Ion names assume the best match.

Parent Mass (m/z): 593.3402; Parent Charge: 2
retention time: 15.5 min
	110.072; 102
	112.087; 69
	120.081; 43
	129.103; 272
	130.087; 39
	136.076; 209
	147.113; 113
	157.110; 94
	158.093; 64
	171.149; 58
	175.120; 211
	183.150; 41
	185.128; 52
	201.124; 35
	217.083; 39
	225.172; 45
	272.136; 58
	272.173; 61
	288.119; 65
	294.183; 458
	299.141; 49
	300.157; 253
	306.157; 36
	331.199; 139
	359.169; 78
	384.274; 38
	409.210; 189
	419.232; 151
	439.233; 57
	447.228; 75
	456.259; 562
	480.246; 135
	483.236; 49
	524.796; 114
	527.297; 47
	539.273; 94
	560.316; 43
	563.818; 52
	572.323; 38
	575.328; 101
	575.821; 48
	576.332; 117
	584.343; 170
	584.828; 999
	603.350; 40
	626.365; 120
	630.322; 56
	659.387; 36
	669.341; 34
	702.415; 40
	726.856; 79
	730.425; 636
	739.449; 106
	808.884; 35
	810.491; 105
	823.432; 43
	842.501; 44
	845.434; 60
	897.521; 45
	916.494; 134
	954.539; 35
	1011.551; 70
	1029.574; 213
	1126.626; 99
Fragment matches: 584.828 [p-NH3++], 730.425 [y8], 456.259 [b4], 300.157 [int. IAD], 1029.574 [y11], 175.120 [y1], 916.494 [y10], 626.365 [b6], 739.449 [b7], 810.491 [b8], 157.110 [y1-H2O], 359.169 [y4-NH3], 112.087 [imm R-NH3], 158.093 [y1-NH3], 272.136 [y3-NH3], 439.233 [b4-NH3], 185.128 [int. IA], 527.297 [b5], 897.521 [b9], 560.316 [y6], 659.387 [y7], 954.539 [b10]
Call: RIADAVLASGGR (99%)
Theoretical neutral mass: 1184.6626 Da
Error: +2.8 ppm
Intensity explained: 52%
Cleavages seen: 10 of 11
Protein's organism: Nitratidesulfovibrio vulgaris

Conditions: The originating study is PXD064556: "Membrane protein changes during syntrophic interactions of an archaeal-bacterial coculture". Species in the dataset: Nitratidesulfovibrio vulgaris str. Hildenborough and Methanococcus maripaludis S2. The peptides result from digestion with trypsin. Mass spectrometer: Orbitrap Exploris 480. Fragmentation method: HCD.